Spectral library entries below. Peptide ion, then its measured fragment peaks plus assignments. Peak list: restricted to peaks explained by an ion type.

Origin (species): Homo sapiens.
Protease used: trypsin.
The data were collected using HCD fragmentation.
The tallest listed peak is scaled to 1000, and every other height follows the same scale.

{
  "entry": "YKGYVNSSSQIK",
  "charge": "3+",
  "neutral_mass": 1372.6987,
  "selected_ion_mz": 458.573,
  "peak_mz": [129.102,130.086,136.076,147.113,260.197,275.139,292.165,303.130,320.160,329.183,332.160,349.187,370.244,371.227,377.181,390.162,448.255,475.287,484.256,512.248,562.321,583.322,611.317,649.352,745.385,746.367,763.397],
  "relInt": [997,156,1000,296,279,97,308,70,72,101,61,134,76,110,302,87,86,539,148,135,310,76,96,352,62,147,121],
  "label": ["y1-H2O","y1-NH3","imm. Y","y1","y2","b2-NH3","b2","SSQ internal","GYV internal","SQI internal","b3-NH3","b3","y3-H2O","y3-NH3","YVN internal","SSSQ internal","KGYV internal","y4","a4","b4","y5","a5","b5","y6","y7-H2O","y7-NH3","y7"]
}
Reliability: 99%

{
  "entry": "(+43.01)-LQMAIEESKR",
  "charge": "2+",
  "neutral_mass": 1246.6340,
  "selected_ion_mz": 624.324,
  "peak_mz": [129.102,157.097,175.119,232.111,257.160,260.106,268.129,285.156,331.144,390.246,399.170,416.196,416.730,444.226,482.250,487.233,519.288,537.271,537.769,630.317,631.311,648.331,761.415,815.432,832.452,963.492,1074.526,1091.552],
  "relInt": [397,189,286,56,74,56,108,652,82,165,55,150,72,50,60,99,254,130,138,59,52,551,605,74,931,1000,120,124],
  "label": ["a1","b1","y1","QM-CO internal","a2","QM internal","b2-NH3","b2","QMA internal","y3","b3-NH3","b3","y7++","QMAI internal","y8++","b4","y4","b9++","y9-NH3++","y5-H2O","y5-NH3","y5","y6","y7-NH3","y7","y8","y9-NH3","y9"]
}
Reliability: 99%

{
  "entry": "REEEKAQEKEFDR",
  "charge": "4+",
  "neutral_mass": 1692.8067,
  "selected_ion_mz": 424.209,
  "peak_mz": [101.071,102.055,120.081,158.092,175.119,200.103,286.151,290.146,363.181,372.188,387.196,415.193,419.705,419.954,420.201,437.215,467.225,467.717,502.741,511.748,516.240,544.236,548.245,564.785,566.256,575.795,672.332,694.352,823.389],
  "relInt": [98,467,251,105,1000,184,281,234,229,124,346,817,52,167,136,925,195,292,51,445,258,589,189,99,813,108,159,173,212],
  "label": ["imm. Q","imm. E","imm. F","y1-NH3","y1","AQ internal","b2","y2","b6-H2O++","b6++","a3","b3","parent-H2O++++","parent-NH3++++","parent-NH3++++ isotope","y3","y7-H2O++","y7-NH3++","y8-H2O++","y8++","a4","b4","y4-H2O","b9++","y4","y9++","b5","y5","y6"]
}
Reliability: 99%